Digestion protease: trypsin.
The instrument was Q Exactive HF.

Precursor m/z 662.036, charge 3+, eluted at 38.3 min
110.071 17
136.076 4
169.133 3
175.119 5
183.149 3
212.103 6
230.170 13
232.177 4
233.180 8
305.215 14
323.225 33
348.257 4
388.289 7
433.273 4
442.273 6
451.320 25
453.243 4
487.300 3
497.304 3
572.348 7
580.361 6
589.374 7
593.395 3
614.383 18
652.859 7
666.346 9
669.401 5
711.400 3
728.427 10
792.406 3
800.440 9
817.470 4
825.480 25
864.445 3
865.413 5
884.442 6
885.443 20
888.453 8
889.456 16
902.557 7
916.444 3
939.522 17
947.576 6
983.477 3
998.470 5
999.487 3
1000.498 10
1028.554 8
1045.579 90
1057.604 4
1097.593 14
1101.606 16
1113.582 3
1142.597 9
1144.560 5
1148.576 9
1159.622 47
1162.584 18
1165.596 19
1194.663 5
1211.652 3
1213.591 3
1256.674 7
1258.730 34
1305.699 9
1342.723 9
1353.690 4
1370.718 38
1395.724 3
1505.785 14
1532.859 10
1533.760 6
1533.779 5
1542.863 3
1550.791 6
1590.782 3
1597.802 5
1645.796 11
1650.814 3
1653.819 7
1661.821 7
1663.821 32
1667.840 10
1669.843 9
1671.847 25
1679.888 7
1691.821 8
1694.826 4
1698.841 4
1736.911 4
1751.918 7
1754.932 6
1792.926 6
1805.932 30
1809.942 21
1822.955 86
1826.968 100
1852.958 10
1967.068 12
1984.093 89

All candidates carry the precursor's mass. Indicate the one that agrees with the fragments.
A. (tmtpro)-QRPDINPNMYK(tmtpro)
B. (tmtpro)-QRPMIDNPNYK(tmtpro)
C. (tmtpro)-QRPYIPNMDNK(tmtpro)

Select B ((tmtpro)-QRPMIDNPNYK(tmtpro)). Ion types: b and y; matched: 7 for A, 14 for B and 6 for C.

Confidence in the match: 99%
Annotated peaks:
y1: 451.32
y2: 614.38
y3: 728.43
y4: 825.48
y5: 939.52
y9: 1395.72
b1: 433.27
b2: 589.37
b4: 817.47
b6: 1045.58
b7: 1159.62
b8: 1256.67
b9: 1370.72
b10: 1533.78
y3-NH3: 711.40
b2-NH3: 572.35
b3-NH3: 669.40
b4-NH3: 800.44
b6-NH3: 1028.55
b7-NH3: 1142.60
b9-NH3: 1353.69
a9: 1342.72
a10: 1505.79
p: 1984.09
imm Y: 136.08
tag ion: 305.22